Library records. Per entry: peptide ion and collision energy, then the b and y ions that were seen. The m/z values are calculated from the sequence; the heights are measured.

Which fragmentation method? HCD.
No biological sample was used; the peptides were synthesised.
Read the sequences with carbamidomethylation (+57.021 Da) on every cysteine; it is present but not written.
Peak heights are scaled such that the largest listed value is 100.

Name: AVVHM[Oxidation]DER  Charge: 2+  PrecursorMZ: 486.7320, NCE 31
171.113 = 67 "b2"
175.119 = 26 "y1"
270.181 = 3 "b3"
304.162 = 100 "y2"
352.145 = 51 "y5 2+"
401.679 = 32 "y6 2+"
407.240 = 14 "b4"
419.188 = 15 "y3"
451.213 = 5 "y7 2+"
554.276 = 1 "b5"
566.224 = 39 "y4"
669.302 = 17 "b6"
703.283 = 48 "y5"
798.345 = 4 "b7"
802.351 = 20 "y6"

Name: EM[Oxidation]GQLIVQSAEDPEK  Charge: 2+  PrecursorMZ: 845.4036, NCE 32
147.113 = 19 "y1"
276.155 = 4 "y2"
277.085 = 19 "b2"
373.208 = 100 "y3"
462.165 = 17 "b4"
488.235 = 20 "y4"
575.249 = 19 "b5"
617.278 = 7 "y5"
688.315 = 23 "y6"
775.347 = 42 "y7"
787.402 = 4 "b7"
903.405 = 38 "y8"
1002.474 = 100 "y9"
1115.558 = 68 "y10"
1228.642 = 38 "y11"
1356.701 = 2 "y12"
1413.722 = 14 "y13"

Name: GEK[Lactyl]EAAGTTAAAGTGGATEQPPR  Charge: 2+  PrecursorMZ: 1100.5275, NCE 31
175.119 = 13 "y1"
187.071 = 13 "b2"
272.172 = 19 "y2"
369.224 = 100 "y3"
387.187 = 44 "b3"
497.283 = 5 "y4"
516.230 = 12 "b4"
587.267 = 22 "b5"
594.281 = 4 "b13 2+"
626.326 = 4 "y5"
658.304 = 23 "b6"
673.315 = 4 "b15 2+"
692.844 = 2 "y15 2+"
715.326 = 6 "b7"
727.373 = 14 "y6"
743.368 = 1 "y16 2+"
798.410 = 7 "y7"
816.373 = 16 "b8"
855.432 = 24 "y8"
912.453 = 28 "y9"
988.458 = 11 "b10"
1007.495 = 3 "y21 2+"
1013.501 = 16 "y10"
1059.495 = 4 "b11"
1070.522 = 77 "y11"
1130.532 = 8 "b12"
1141.560 = 39 "y12"
1187.554 = 1 "b13"
1212.597 = 37 "y13"
1283.634 = 35 "y14"
1384.682 = 42 "y15"
1473.682 = 2 "b17"
1485.729 = 12 "y16"
1542.751 = 42 "y17"
1613.788 = 7 "y18"
1684.825 = 5 "y19"
1703.772 = 2 "b19"

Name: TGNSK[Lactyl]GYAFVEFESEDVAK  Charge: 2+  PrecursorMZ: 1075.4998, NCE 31
147.113 = 70 "y1"
218.150 = 20 "y2"
273.119 = 10 "b3"
317.218 = 3 "y3"
360.151 = 33 "b4"
432.245 = 14 "y4"
560.267 = 27 "b5"
648.320 = 18 "y6"
650.309 = 7 "y11 2+"
777.362 = 22 "y7"
780.352 = 26 "b7"
795.360 = 7 "b14 2+"
851.389 = 3 "b8"
859.881 = 17 "b15 2+"
917.394 = 8 "b16 2+"
924.431 = 26 "y8"
939.444 = 26 "y16 2+"
998.458 = 2 "b9"
1053.474 = 100 "y9"
1097.526 = 2 "b10"
1152.542 = 35 "y10"
1299.610 = 22 "y11"
1370.647 = 65 "y12"
1533.711 = 11 "y13"
1589.712 = 14 "b14"
1590.732 = 35 "y14"
1877.880 = 3 "y16"

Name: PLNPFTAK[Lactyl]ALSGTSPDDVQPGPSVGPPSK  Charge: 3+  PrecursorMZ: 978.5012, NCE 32
147.113 = 6 "y1"
211.144 = 12 "b2"
234.145 = 1 "y2"
243.140 = 2 "y5 2+"
325.187 = 25 "b3"
331.198 = 8 "y3"
384.716 = 8 "y8 2+"
413.227 = 2 "y9 2+"
422.240 = 2 "b4"
428.250 = 26 "y4"
461.753 = 17 "y10 2+"
471.258 = 8 "b8 2+"
485.272 = 46 "y5"
506.777 = 4 "b9 2+"
525.783 = 1 "y11 2+"
563.319 = 2 "b10 2+"
569.308 = 8 "b5"
584.340 = 7 "y6"
606.835 = 1 "b11 2+"
670.356 = 9 "b6"
671.372 = 4 "y7"
685.869 = 1 "b13 2+"
738.870 = 6 "y15 2+"
741.393 = 7 "b7"
768.425 = 12 "y8"
825.446 = 14 "y9"
861.421 = 4 "y18 2+"
892.939 = 1 "b17 2+"
904.937 = 1 "y19 2+"
922.499 = 100 "y10"
941.509 = 8 "b8"
961.479 = 6 "y20 2+"
1012.546 = 13 "b9"
1050.558 = 6 "y11"
1125.630 = 8 "b10"
1132.574 = 1 "y23 2+"
1212.662 = 5 "b11"
1253.627 = 1 "b25 2+"
1264.653 = 1 "y13"
1269.684 = 2 "b12"
1370.731 = 1 "b13"
1476.733 = 13 "y15"
1554.816 = 1 "b15"
1563.765 = 2 "y16"
1669.843 = 1 "b16"
1721.834 = 1 "y18"

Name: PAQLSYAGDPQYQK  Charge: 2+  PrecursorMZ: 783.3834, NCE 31
147.113 = 9 "y1"
169.097 = 29 "b2"
275.171 = 8 "y2"
297.156 = 100 "b3"
410.240 = 17 "b4"
438.235 = 17 "y3"
497.272 = 9 "b5"
535.251 = 3 "y9 2+"
566.293 = 2 "y4"
660.335 = 2 "b6"
663.346 = 95 "y5"
731.372 = 5 "b7"
778.373 = 4 "y6"
788.394 = 1 "b8"
835.394 = 17 "y7"
903.421 = 8 "b9"
906.432 = 22 "y8"
1000.473 = 1 "b10"
1069.495 = 15 "y9"
1128.532 = 1 "b11"
1156.527 = 30 "y10"
1269.611 = 16 "y11"
1291.595 = 2 "b12"
1397.670 = 2 "y12"
1468.707 = 2 "y13"

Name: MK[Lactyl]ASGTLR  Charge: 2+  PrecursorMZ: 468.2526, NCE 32
175.119 = 9 "y1"
288.203 = 2 "y2"
332.164 = 27 "b2"
381.197 = 1 "b7 2+"
389.251 = 1 "y3"
402.732 = 13 "y7 2+"
403.201 = 15 "b3"
446.272 = 7 "y4"
490.233 = 1 "b4"
533.304 = 33 "y5"
547.254 = 1 "b5"
604.341 = 100 "y6"
648.302 = 1 "b6"
804.457 = 22 "y7"